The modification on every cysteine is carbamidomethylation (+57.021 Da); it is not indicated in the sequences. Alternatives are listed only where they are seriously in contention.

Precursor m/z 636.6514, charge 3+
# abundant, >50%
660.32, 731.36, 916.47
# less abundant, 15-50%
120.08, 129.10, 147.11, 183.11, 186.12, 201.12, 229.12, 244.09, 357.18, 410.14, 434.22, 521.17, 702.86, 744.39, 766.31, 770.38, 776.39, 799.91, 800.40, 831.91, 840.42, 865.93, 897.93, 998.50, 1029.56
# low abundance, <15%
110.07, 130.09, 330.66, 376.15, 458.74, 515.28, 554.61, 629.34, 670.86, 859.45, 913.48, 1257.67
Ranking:
1) LDQFM[+15.9949]DLIGKAPESAEK (near certain, 99%)
Modified residues: oxidation on M5 | Monoisotopic mass: 1906.9346 Da | Mass error: -1.2 ppm | Cleavages seen: 13 of 16 | Stretches of unproven order: P12-E13, S14-E16
Explained peaks:
916.47,y9
660.32,y6
731.36,y7
1029.56,y10
776.39,y14^2+
129.10,y1-18
229.12,b2
201.12,a2
897.93,y16^2+
831.91,y15-17^2+
244.09,DQ internal
147.11,y1
434.22,y4
702.86,y13^2+
744.39,y14-64^2+
186.12,GK internal
120.08,F immonium
410.14,FM[+15.9949]D internal
865.93,y16-64^2+
357.18,b3
766.31,b6
840.42,y15^2+
859.45,y8
670.86,y13-64^2+
130.09,y1-17
458.74,y9^2+
1257.67,y12
629.34,y12^2+
515.28,y10^2+
330.66,y6^2+
376.15,M[+15.9949]DL internal

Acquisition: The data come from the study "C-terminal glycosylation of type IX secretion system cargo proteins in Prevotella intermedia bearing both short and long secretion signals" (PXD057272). The sample analysed here came from Prevotella intermedia ATCC 25611 = DSM 20706. Experimental condition: strain: ATCC 25611; medium: brain-heart infusion and tryptic soy broth with hemin, vitamin K and cysteine; time: 24 h growth. Digestion protease: trypsin. Data acquired on Orbitrap Fusion Lumos.